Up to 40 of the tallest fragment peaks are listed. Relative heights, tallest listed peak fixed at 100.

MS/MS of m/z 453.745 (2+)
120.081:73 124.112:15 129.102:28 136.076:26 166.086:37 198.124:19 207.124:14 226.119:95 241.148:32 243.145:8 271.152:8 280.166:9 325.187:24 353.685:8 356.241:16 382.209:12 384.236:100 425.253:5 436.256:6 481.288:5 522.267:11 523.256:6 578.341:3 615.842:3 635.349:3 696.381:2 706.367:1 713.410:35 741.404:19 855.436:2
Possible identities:
  RNIPPYF | 95%
Monoisotopic mass: 905.4759 Da
Bond coverage: 5 of 6
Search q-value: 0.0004
From protein: X-ray repair cross-complementing protein 6 (XRCC6, P12956)
Location: 404-410
Organism: Homo sapiens
Cleavage: one end was not made by the enzyme
What each peak is:
166.086: y1
523.256: y4
271.152: b2
384.236: b3
481.288: b4
241.148: b4^2
578.341: b5
741.404: b6
356.241: a3
713.410: a6
325.187: NIP internal
120.081: immonium F
136.076: immonium Y

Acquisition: The specimen is from Homo sapiens. Conditions of this sample: strain: MDA-MB-231; material: cell lysate; extract: RNA pull-down with biotinylated antisense probe, on-bead tryptic digest. Enzyme used for proteolysis: trypsin. Tandem mass spectra were obtained on Orbitrap Exploris 480 by means of HCD fragmentation.